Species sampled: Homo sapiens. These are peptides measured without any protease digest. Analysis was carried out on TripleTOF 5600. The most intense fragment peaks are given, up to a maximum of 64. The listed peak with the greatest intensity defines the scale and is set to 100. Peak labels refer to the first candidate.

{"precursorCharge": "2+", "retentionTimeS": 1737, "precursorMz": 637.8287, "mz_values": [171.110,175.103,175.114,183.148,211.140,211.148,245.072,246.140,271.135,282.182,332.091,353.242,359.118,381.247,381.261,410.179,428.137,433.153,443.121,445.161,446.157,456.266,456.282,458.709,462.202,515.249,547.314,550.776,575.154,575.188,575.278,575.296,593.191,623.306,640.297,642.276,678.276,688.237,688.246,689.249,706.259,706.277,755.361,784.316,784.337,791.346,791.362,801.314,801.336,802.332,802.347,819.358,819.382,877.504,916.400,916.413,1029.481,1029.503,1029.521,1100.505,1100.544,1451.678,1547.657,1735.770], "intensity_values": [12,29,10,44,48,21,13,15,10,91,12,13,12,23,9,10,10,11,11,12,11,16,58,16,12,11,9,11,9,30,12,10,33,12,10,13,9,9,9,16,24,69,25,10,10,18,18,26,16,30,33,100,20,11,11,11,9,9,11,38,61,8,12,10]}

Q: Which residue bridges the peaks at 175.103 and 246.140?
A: The spacing comes out at 71.037. That corresponds to alanine (A), residue mass 71.037.

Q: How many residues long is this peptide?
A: It contains 12 residues.

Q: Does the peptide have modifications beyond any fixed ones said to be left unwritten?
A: Yes. To be listed: oxidation on M5.

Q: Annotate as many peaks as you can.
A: b7+ = 819.358, internal PIA = 282.182, b6+ = 706.277, b10+ = 1100.544, y5+ = 456.282, internal IP-CO = 183.148, b5+ = 593.191, b7-NH3+ = 802.332, b5-H2O+ = 575.188, y2+ = 175.103, b7-CH4SO+ = 755.361, internal PIAV = 381.247, internal IP = 211.148, a7+ = 791.362, b6-NH3+ = 689.249, b7-H2O+ = 801.336, y3+ = 246.140, b2+ = 245.072, b6-CH4SO+ = 642.276, internal NSM[Oxidation]L = 462.202, b3+ = 359.118, internal AV = 171.110, b8+ = 916.413, b4+ = 446.157, b4-H2O+ = 428.137, a6+ = 678.276, b6-H2O+ = 688.246, b9+ = 1029.503

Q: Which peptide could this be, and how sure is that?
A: DENSM[Oxidation]LIPIAVG
Estimated confidence: 0.99

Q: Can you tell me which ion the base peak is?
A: m/z 819.358 is labelled b7+, which refers to the first 7 residues (DENSMLI), charge 1+.